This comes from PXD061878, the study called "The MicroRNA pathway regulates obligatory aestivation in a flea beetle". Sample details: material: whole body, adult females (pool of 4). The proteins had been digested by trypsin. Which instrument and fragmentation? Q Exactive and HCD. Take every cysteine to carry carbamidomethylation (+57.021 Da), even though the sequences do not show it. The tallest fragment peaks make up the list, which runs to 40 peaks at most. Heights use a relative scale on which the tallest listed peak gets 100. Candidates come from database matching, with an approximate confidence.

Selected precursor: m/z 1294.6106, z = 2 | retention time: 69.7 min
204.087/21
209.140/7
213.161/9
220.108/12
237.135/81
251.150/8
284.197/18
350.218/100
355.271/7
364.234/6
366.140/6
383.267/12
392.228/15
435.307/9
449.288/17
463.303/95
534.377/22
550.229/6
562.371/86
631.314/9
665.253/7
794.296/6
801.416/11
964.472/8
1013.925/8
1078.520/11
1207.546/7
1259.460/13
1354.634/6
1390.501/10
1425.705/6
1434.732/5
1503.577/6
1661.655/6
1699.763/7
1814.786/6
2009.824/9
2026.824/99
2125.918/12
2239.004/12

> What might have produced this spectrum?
{"VHILVPDDCNAFENYGLSSYFK": "99%"}

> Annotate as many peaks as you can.
209.140 (a2) | 213.161 (internal LV) | 237.135 (b2) | 251.150 (internal HI) | 350.218 (b3) | 364.234 (internal HIL) | 435.307 (a4) | 463.303 (b4) | 534.377 (a5) | 562.371 (b5) | 631.314 (y5) | 801.416 (y7) | 964.472 (y8) | 1013.925 (y17(2+)) | 1078.520 (y9) | 1354.634 (y11) | 1814.786 (y15) | 2009.824 (y17-NH3) | 2125.918 (y18) | 2239.004 (y19)

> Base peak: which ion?
The ion observed at m/z 350.218 is b3. It represents the first 3 residues (VHI), charge 1+.

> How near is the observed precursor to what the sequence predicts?
By calculation the m/z is 1294.6099, which means an error of +0.5 ppm.

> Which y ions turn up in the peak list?
y5, y7, y8, y9, y11, y15, y17, y18 and y19.

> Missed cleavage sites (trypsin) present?
Zero.